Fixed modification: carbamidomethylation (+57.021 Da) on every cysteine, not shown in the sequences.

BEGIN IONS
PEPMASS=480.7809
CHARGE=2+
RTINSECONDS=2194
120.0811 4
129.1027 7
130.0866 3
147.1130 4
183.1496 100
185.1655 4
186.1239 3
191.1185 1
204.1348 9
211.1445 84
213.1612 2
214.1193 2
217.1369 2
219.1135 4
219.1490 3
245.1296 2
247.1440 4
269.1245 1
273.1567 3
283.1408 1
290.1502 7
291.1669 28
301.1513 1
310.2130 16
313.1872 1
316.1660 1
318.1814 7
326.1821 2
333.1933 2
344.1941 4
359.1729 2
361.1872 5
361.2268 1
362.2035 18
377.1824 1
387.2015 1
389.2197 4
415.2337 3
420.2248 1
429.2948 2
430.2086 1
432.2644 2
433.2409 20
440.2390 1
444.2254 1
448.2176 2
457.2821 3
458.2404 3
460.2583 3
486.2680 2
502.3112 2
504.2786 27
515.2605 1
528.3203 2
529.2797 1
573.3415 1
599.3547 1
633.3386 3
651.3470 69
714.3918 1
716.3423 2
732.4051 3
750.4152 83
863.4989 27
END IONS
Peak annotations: immonium F at 120.0811; y1-H2O at 129.1027; y1-NH3 at 130.0866; y1 at 147.1130; a2 at 183.1496; int(LV-CO) at 185.1655; y2-H2O at 186.1239; int(FA-CO) at 191.1185; y2 at 204.1348; b2 at 211.1445; int(LV) at 213.1612; int(AAA) at 214.1193; int(FA) at 219.1135; int(VF-CO) at 219.1490; int(VF) at 247.1440; y3-H2O at 273.1567; int(FAA) at 290.1502; y3 at 291.1669; int(AAAS) at 301.1513; b3 at 310.2130; int(VFA) at 318.1814; y4-H2O at 344.1941; int(FAAA) at 361.1872; y4 at 362.2035; int(VFAA) at 389.2197; y5-H2O at 415.2337; y5 at 433.2409; b4 at 457.2821; y6-H2O at 486.2680; y6 at 504.2786; b5 at 528.3203; b6 at 599.3547; y7-H2O at 633.3386; y7 at 651.3470; y8-H2O at 732.4051; y8 at 750.4152; y9 at 863.4989
Top candidate: PLVFAAASGK
Estimated confidence: 99%
Formula: C45H73N11O12
Theoretical neutral mass: 959.5440 Da
Matched intensity: 93%
Species: Homo sapiens
Precursor neutral mass: 959.547 Da
Residues whose order the peaks leave open: none

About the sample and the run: In terms of species, the sample is from Homo sapiens. Digestion enzyme: trypsin. Ion dissociation was performed by HCD.